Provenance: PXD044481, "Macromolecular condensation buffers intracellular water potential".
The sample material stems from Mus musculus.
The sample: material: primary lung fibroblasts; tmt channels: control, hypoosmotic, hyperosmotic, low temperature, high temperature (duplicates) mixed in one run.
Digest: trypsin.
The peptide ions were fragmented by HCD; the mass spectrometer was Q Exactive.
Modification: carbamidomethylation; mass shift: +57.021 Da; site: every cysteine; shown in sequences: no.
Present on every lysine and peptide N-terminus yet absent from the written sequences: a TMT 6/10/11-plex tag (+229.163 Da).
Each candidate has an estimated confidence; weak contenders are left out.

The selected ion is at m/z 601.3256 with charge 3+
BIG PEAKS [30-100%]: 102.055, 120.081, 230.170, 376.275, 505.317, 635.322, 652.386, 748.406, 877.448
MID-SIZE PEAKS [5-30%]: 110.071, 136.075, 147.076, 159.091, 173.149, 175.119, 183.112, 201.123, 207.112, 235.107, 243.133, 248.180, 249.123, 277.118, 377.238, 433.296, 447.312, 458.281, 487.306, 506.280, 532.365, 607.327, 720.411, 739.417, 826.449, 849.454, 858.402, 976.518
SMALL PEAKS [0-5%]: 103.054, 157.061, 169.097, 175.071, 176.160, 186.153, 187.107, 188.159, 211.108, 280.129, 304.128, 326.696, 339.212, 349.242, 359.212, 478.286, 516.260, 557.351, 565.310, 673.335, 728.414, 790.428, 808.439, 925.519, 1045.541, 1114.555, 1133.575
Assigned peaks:
* 102.055 = immonium E
* 120.081 = immonium F
* 147.076 = SS-CO internal
* 157.061 = SS-H2O internal
* 169.097 = VS-H2O internal
* 175.071 = SS internal
* 187.107 = VS internal
* 207.112 = SF-CO internal
* 230.170 = tag ion
* 235.107 = SF internal
* 243.133 = EL internal
* 249.123 = FE-CO internal
* 277.118 = FE internal
* 326.696 = y3^2
* 349.242 = a1
* 376.275 = y1
* 377.238 = b1
* 478.286 = a2
* 487.306 = y2-H2O
* 505.317 = y2
* 506.280 = b2
* 607.327 = a3
* 635.322 = b3
* 652.386 = y3
* 720.411 = a4
* 739.417 = y4
* 748.406 = b4
* 808.439 = y5-H2O
* 826.449 = y5
* 849.454 = a5
* 877.448 = b5
* 925.519 = y6
* 976.518 = b6
* 1045.541 = b7-H2O
Leading candidate: FEELEVSSFEK (0.99)
Mass error: -0.1 ppm
Intensity explained: 84%
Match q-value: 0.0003
Protein match: 3-ketodihydrosphingosine reductase (Kdsr, Q6GV12)
Protein's organism: Mus musculus